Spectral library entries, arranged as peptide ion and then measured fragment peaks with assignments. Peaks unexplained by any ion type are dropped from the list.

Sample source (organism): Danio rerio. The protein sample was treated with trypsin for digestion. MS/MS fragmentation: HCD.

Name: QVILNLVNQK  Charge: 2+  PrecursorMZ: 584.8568
129.10(0.217) "y1-H2O"; 130.09(0.076) "y1-NH3"; 147.11(0.147) "y1"; 185.17(0.102) "internal VI-CO"; 199.18(0.111) "internal IL-CO"; 200.14(1.000) "a2"; 210.12(0.379) "b2-H2O"; 211.11(0.092) "b2-NH3"; 213.16(0.060) "internal VI"; 227.18(0.070) "internal IL";
228.13(0.674) "b2"; 243.11(0.120) "internal NQ"; 257.16(0.079) "y2-H2O"; 258.15(0.161) "y2-NH3"; 275.17(0.116) "y2"; 323.21(0.173) "b3-H2O"; 324.19(0.194) "b3-NH3"; 327.20(0.089) "internal NLV"; 341.22(0.390) "b3"; 372.19(0.177) "y3-NH3";
389.22(0.603) "y3"; 426.31(0.044) "a4"; 436.29(0.068) "b4-H2O"; 437.28(0.047) "b4-NH3"; 440.29(0.063) "internal VILN"; 454.30(0.092) "b4"; 471.26(0.059) "y4-NH3"; 488.28(0.329) "y4"; 550.34(0.167) "b5-H2O"; 575.85(0.320) "precursor-H2O^2";
601.37(0.262) "y5"; 663.42(0.231) "b6-H2O"; 664.41(0.098) "b6-NH3"; 698.39(0.138) "y6-NH3"; 715.41(0.630) "y6"; 762.49(0.112) "b7-H2O"; 811.47(0.112) "y7-NH3"; 828.50(0.563) "y7"; 876.53(0.082) "b8-H2O"; 924.56(0.075) "y8-NH3";
941.58(0.579) "y8"; 1040.65(0.048) "y9"
Match probability: 0.99

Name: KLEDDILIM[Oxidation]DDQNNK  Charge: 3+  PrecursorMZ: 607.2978
214.19(0.046) "a2"; 242.19(0.043) "b2"; 244.09(0.037) "internal DQ"; 244.13(0.031) "y2-NH3"; 261.13(0.038) "internal IM[Oxidation]"; 261.16(0.106) "y2"; 263.07(0.070) "internal M[Oxidation]D"; 342.09(0.032) "internal EDD-H2O"; 344.14(0.042) "internal DDI"; 360.11(0.063) "internal EDD";
371.23(0.065) "b3"; 375.20(0.147) "y3"; 378.10(0.038) "internal M[Oxidation]DD"; 408.68(0.069) "y7-CH4SO^2"; 440.68(0.086) "y7^2"; 457.23(0.037) "internal DDIL"; 465.22(0.060) "y8-CH4SO^2"; 473.19(0.167) "internal LEDD"; 485.25(0.035) "y4-H2O"; 486.23(0.090) "y4-NH3";
486.26(0.054) "b4"; 497.22(0.076) "y8^2"; 503.26(0.142) "y4"; 506.16(0.038) "internal M[Oxidation]DDQ"; 583.28(0.136) "b5-H2O"; 601.28(0.428) "b5"; 618.28(0.214) "y5"; 686.37(0.193) "a6"; 696.36(0.133) "b6-H2O"; 714.37(1.000) "b6";
716.29(0.075) "y6-NH3"; 733.31(0.514) "y6"; 799.46(0.221) "a7"; 809.44(0.081) "b7-H2O"; 816.35(0.436) "y7-CH4SO"; 827.45(0.900) "b7"; 863.32(0.048) "y7-NH3"; 880.35(0.696) "y7"; 929.43(0.192) "y8-CH4SO"; 940.54(0.170) "b8";
993.43(0.182) "y8"
Match probability: 0.99

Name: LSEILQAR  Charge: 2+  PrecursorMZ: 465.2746
101.07(0.043) "Imm-Q"; 102.06(0.243) "Imm-E"; 158.09(0.044) "y1-NH3"; 173.13(0.333) "a2"; 175.12(0.219) "y1"; 183.11(0.168) "b2-H2O"; 189.09(0.058) "internal SE-CO"; 199.07(0.060) "internal SE-H2O"; 201.12(0.215) "b2"; 215.14(0.095) "internal EI-CO";
217.08(0.120) "internal SE"; 225.12(0.025) "internal EI-H2O"; 229.13(0.028) "y2-NH3"; 242.15(0.089) "internal LQ"; 243.13(0.037) "internal EI"; 244.15(0.031) "y4^2"; 246.16(0.107) "y2"; 312.16(0.203) "b3-H2O"; 330.17(0.115) "b3"; 357.19(0.073) "y3-NH3";
374.22(0.232) "y3"; 470.27(0.049) "y4-NH3"; 487.30(0.609) "y4"; 600.38(0.550) "y5"; 711.42(0.059) "y6-H2O"; 729.43(0.687) "y6"; 798.45(0.102) "y7-H2O"; 816.46(1.000) "y7"
Match probability: 0.99

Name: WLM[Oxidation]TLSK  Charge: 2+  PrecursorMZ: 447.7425
104.05(0.048) "Imm-M"; 129.10(0.382) "y1-H2O"; 130.09(0.193) "y1-NH3"; 147.11(0.275) "y1"; 159.09(1.000) "Imm-W"; 216.13(0.071) "y2-H2O"; 234.15(0.310) "y2"; 272.18(0.352) "a2"; 300.17(0.046) "b2"; 344.16(0.073) "internal LM[Oxidation]T-H2O";
347.23(0.109) "y3"; 362.18(0.143) "internal LM[Oxidation]T"; 430.27(0.035) "y4-H2O"; 439.23(0.164) "precursor-NH3^2"; 531.31(0.276) "y5-CH4SO"; 595.31(0.353) "y5"; 644.40(0.475) "y6-CH4SO"; 708.40(0.450) "y6"
Match probability: 0.98

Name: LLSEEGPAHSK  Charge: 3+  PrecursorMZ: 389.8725
129.10(0.865) "y1-H2O"; 130.09(0.915) "y1-NH3"; 147.11(0.866) "y1"; 173.13(0.125) "internal LS-CO"; 189.09(0.925) "internal SE-CO"; 199.18(1.000) "a2"; 201.12(0.153) "internal LS"; 217.08(0.695) "internal SE"; 225.10(0.139) "internal HS"; 227.18(0.195) "b2";
234.15(0.225) "y2"; 270.15(0.095) "y5^2"; 298.66(0.101) "y6^2"; 353.19(0.097) "y3-H2O"; 354.18(0.263) "y3-NH3"; 363.18(0.103) "y7^2"; 371.20(0.365) "y3"; 418.70(0.167) "y8-H2O^2"; 442.24(0.122) "y4"; 471.22(0.130) "y9^2";
502.24(0.091) "b10-H2O^2"; 539.29(0.205) "y5"; 578.31(0.095) "y6-H2O"; 596.32(0.657) "y6"; 707.35(0.319) "y7-H2O"; 725.36(0.688) "y7"; 854.41(0.125) "y8"; 941.44(0.255) "y9"
Match probability: 0.99